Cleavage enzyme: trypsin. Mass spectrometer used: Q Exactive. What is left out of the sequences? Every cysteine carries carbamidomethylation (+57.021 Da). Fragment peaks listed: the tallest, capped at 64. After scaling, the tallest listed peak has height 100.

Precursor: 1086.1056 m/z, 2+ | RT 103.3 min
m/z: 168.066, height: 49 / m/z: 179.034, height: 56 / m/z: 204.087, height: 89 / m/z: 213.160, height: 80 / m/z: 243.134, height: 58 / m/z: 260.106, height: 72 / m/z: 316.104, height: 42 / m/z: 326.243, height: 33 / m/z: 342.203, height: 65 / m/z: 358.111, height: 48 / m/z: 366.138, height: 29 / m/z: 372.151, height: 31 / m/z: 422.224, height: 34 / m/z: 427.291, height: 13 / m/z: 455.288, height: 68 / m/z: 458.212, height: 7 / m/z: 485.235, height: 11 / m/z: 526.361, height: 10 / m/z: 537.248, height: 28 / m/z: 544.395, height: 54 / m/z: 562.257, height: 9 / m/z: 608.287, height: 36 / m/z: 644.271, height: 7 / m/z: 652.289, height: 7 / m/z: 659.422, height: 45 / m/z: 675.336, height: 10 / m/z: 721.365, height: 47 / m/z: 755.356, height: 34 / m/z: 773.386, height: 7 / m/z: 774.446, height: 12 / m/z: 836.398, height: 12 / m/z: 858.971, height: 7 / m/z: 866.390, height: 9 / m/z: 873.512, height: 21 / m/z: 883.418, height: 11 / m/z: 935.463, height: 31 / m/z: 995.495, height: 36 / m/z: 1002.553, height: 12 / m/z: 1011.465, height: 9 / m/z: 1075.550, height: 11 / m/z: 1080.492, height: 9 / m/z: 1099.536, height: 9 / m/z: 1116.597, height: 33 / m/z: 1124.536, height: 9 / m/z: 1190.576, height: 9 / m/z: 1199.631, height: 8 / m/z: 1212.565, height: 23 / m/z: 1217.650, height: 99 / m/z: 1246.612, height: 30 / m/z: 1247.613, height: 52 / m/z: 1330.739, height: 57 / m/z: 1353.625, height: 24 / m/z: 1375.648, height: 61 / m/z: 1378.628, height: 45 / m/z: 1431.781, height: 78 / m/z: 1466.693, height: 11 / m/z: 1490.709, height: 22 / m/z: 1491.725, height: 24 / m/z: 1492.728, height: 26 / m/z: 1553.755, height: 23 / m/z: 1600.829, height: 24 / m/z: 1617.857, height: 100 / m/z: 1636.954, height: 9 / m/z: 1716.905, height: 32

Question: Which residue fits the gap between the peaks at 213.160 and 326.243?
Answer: Between the peaks lies a gap of 113.083, matching leucine or isoleucine (L/I), for which the residue mass is 113.084.

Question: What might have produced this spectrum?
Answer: LVLEVWTLTNEVDDLKKR
Chance of being right: 99%

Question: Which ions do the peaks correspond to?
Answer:
1617.857,y13
1217.650,y10
213.160,b2
1431.781,y12
455.288,b4
342.203,internal VLE
1330.739,y11
544.395,y4
659.422,y5
1116.597,y9
326.243,b3
1716.905,y14
1600.829,y13-NH3
873.512,y7
427.291,a4
1002.553,y8
774.446,y6
1199.631,y10-H2O
858.971,y14^2+

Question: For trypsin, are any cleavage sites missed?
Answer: The peptide has 2, after K16 and K17.